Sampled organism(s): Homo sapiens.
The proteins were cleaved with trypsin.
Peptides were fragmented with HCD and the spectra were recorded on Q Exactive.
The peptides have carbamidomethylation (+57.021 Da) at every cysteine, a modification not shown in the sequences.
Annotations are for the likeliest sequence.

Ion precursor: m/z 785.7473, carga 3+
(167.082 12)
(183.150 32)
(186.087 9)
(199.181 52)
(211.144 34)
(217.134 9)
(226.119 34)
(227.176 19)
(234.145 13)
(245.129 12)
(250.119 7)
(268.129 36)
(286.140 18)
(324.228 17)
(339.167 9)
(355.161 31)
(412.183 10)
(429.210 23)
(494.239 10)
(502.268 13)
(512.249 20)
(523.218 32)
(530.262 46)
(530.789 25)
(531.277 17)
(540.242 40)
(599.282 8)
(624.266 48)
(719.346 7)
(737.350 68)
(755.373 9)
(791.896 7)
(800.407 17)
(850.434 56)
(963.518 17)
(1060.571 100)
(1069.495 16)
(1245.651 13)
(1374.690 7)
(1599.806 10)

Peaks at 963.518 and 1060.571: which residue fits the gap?
The two peaks differ by 97.053; this matches proline (P), residue mass 97.053.

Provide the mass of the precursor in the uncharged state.
Multiplying (m/z − 1.00728) by 3 gives a neutral mass of 2354.220 Da.

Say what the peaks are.
y2: 234.15
y4: 523.22
y5: 624.27
y6: 737.35
y7: 850.43
y8: 963.52
y9: 1060.57
y9²⁺: 530.79
y11: 1245.65
y12: 1374.69
y14: 1599.81
y14²⁺: 800.41
b2: 227.18
b3: 324.23
y6-H2O: 719.35
y14-NH3²⁺: 791.90
a2: 199.18
int IP-CO: 183.15
int GQ: 186.09
int IP: 211.14
int PF-CO: 217.13
int PQ: 226.12
int PF: 245.13
int PST-H2O: 268.13
int PST: 286.14
int PQE: 355.16
int PQEG: 412.18
int PSTPF: 530.26
int PQEGQ: 540.24
int PFPQE: 599.28

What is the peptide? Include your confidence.
IIPSTPFPQEGQPLILTCESK
Confidence: firm, 99%

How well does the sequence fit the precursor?
The computed m/z is 785.7470; the error is therefore +0.4 ppm.